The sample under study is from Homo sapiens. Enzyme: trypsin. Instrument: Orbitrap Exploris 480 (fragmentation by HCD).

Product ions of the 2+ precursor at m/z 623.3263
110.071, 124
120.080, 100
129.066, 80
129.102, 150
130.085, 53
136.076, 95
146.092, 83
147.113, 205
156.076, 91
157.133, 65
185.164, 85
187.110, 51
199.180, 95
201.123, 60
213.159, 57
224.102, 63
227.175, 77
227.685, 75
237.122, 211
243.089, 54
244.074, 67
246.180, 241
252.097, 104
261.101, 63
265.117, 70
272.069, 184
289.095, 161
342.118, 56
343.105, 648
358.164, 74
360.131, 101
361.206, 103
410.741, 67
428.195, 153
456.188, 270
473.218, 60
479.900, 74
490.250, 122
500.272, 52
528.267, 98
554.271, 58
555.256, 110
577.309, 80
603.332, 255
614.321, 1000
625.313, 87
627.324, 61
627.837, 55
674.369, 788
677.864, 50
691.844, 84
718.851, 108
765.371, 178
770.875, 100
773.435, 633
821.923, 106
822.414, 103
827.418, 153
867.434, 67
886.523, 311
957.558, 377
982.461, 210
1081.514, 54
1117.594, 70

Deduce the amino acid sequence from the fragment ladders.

With m/z 623.3263 and charge 2+, the precursor has a neutral mass of 1244.638 Da.

With water plus a proton (19.018) as the starting point, the y ladder from the C-terminus reads:
y1 147.113: +128.095 = K
y2 246.180: +99.067 = V
y3 361.206: +115.026 = D
y4 490.250: +129.044 = E
y5 603.332: +113.082 = L/I
y6 674.369: +71.037 = A
y7 773.435: +99.066 = V
y8 886.523: +113.088 = L/I
y9 957.558: +71.035 = A
y10 1117.594: +160.036 = C(+57.02)
Last y ion to whole peptide (MH+): 128.05 = Q

The b ions, taken from the N-terminus, build up from a proton (1.007):
b2 289.095: +288.088 = maybe C(+57.02) + Q; order not shown
b3 360.131: +71.036 = A
b4 473.218: +113.087 = L/I

The peptide assignment is QC[Carbamidomethyl]ALVALEDVK, for which the calculated mass is 1244.643 Da. The ladders do not distinguish L from I.

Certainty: 0.99
Peaks accounted for:
ion	m/z
y1-H2O	129.10
y1-NH3	130.09
y1	147.11
internal LV-CO	185.16
internal LV	213.16
y2	246.18
a2	261.10
b2-NH3	272.07
b2	289.10
b3-H2O	342.12
b3-NH3	343.11
b3	360.13
y3	361.21
b4-NH3	456.19
b4	473.22
y4	490.25
b5-H2O	554.27
b5-NH3	555.26
y5	603.33
precursor-H2O++	614.32
b6-H2O	625.31
y6	674.37
y7	773.44
b8-H2O	867.43
y8	886.52
y9	957.56
b9-H2O	982.46
b10-H2O	1081.51
y10	1117.59